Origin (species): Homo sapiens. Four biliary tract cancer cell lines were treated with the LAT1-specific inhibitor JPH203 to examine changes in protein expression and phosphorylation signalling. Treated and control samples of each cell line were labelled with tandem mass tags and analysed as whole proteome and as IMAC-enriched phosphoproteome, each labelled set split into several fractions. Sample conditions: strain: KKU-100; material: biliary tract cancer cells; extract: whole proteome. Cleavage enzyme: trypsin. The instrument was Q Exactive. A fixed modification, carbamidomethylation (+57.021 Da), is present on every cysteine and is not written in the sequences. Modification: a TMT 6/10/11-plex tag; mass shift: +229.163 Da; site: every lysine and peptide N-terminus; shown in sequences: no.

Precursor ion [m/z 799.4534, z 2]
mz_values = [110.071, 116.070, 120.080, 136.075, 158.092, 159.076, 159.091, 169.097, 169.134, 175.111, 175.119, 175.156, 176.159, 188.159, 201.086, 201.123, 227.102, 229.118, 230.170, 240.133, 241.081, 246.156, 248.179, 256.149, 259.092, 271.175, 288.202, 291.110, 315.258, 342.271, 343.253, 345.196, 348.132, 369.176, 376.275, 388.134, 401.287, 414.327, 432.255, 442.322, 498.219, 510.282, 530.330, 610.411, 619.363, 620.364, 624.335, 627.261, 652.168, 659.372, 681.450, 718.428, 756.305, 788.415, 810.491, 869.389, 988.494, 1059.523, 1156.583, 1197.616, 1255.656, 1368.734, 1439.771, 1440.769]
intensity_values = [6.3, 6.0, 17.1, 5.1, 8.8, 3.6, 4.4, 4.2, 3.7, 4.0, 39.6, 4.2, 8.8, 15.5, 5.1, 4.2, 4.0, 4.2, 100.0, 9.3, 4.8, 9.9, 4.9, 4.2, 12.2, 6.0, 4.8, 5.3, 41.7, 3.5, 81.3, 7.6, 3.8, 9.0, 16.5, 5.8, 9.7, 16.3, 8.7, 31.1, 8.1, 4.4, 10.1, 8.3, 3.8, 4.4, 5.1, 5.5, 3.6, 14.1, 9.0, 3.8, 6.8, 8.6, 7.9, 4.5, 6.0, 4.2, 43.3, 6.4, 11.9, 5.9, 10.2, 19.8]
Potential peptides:
1. LVPAAEEEELLR (99%)
Mods: only the fixed ones
Chemical formula: C68[13C]4H121N16[15N]O23
Intensity explained: 70%
Backbone bonds with an ion: 11 of 11
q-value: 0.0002
Protein's organism: Homo sapiens
Neutral mass: 1596.892 Da
Labelled peaks: intact tag = 230.170, b1 = 343.253, y10 = 1156.583, a1 = 315.258, y1 = 175.119, b2 = 442.322, a2 = 414.327, y5 = 659.372, EE internal = 259.092, y11 = 1255.656, y4 = 530.330, y3 = 401.287, PAA internal = 240.133, b5 = 681.450, PAAE internal = 369.176, y1-NH3 = 158.092, y6 = 788.415, b4 = 610.411, PAAEE internal = 498.219, b6 = 810.491, b9 = 1197.616, y8 = 988.494, y2-NH3 = 271.175, EEE internal = 388.134, PAAEEE internal = 627.261, AE internal = 201.086, EE-H2O internal = 241.081, y2 = 288.202, PA internal = 169.097, y9 = 1059.523